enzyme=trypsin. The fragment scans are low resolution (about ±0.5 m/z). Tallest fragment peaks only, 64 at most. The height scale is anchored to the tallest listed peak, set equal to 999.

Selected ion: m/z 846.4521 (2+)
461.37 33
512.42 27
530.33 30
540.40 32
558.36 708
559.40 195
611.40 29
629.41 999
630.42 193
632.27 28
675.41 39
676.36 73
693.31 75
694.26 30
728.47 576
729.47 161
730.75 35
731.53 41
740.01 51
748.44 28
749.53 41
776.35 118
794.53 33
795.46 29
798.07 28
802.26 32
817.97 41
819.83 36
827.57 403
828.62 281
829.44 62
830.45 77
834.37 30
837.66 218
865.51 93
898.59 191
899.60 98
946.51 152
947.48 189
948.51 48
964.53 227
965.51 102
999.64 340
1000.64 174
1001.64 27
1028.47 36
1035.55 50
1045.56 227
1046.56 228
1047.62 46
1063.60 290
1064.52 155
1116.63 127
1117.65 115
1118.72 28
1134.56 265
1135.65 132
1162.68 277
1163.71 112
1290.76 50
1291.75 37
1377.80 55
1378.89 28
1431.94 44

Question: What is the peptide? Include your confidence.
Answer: VNTSQYTAVVAPSLGGK
Posterior probability: 0.99

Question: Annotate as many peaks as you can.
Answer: y5 461.37, b5-18 512.42, b5 530.33, y6-18 540.40, y6 558.36, y6 M+1 559.40, y7-18 611.40, y7 629.41, y7 M+1 630.42, b6-18 675.41, b6-17 676.36, b6 693.31, b6 M+1 694.26, y8 728.47, y8 M+1 729.47, y15(2+) 740.01, b7-18 776.35, b7 794.53, y9 827.57, parent-18(2+) 837.66, b8 865.51, y10 898.59, y10 M+1 899.60, b9-18 946.51, b9-17 947.48, b9-17 M+1 948.51, b9 964.53, b9 M+1 965.51, y11 999.64, y11 M+1 1000.64, a10 1035.55, b10-18 1045.56, b10-17 1046.56, b10-17 M+1 1047.62, b10 1063.60, b10 M+1 1064.52, b11-18 1116.63, b11 1134.56, b11 M+1 1135.65, y12 1162.68, y12 M+1 1163.71, y14 1377.80, y14 M+1 1378.89